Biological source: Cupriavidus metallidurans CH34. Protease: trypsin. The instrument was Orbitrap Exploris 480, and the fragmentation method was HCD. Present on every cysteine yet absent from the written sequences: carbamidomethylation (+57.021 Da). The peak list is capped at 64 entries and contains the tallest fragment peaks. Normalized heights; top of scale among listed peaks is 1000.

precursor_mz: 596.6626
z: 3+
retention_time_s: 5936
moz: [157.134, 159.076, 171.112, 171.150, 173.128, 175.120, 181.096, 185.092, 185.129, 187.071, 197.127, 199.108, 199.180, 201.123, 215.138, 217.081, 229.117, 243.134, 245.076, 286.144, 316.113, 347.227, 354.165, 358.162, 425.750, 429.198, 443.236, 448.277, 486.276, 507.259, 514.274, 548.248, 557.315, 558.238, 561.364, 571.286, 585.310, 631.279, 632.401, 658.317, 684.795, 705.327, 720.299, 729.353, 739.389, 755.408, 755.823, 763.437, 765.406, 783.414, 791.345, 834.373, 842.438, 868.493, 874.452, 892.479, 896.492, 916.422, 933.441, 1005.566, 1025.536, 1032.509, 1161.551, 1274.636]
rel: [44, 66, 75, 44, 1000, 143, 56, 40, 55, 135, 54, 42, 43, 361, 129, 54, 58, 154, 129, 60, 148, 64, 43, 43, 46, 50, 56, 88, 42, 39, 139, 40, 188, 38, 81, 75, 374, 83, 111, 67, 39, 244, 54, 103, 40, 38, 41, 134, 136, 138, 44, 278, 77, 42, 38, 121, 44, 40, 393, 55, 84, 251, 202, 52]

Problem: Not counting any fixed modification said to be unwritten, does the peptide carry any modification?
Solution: No, nothing to report.

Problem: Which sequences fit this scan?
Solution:
* RGQTAAPTLEMALTSLK [high]

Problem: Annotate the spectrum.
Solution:
- y3, 347.227
- b4, 443.236
- y4, 448.277
- a5, 486.276
- b5, 514.274
- a6, 557.315
- y5, 561.364
- b6, 585.310
- y6, 632.401
- y7, 763.437
- b8-H2O, 765.406
- b8, 783.414
- y8, 892.479
- b9, 896.492
- y9, 1005.566
- b10, 1025.536

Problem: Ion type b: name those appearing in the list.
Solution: b4, b5, b6, b8, b9 and b10.

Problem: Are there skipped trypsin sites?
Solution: Total missed: 1 (after R1).

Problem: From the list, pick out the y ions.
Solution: y3, y4, y5, y6, y7, y8 and y9.

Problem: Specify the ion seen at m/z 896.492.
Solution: The peak at m/z 896.492 comes from b9, that is, the first 9 residues (RGQTAAPTL), charge 1+.